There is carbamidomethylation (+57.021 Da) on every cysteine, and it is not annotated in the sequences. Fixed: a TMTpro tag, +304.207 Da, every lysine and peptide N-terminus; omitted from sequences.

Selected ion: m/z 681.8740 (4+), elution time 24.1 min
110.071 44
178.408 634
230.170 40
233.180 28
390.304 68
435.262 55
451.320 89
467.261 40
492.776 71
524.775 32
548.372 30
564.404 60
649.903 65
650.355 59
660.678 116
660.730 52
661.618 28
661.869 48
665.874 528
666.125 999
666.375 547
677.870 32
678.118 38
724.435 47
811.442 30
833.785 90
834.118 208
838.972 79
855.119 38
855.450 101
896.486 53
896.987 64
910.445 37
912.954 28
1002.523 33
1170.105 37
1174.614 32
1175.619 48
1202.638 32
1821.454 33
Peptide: none found

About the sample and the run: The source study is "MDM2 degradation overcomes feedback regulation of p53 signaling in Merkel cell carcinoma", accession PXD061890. In terms of species, the sample is from Homo sapiens. Digested with trypsin. MS/MS on Orbitrap Fusion Lumos, fragmentation by HCD.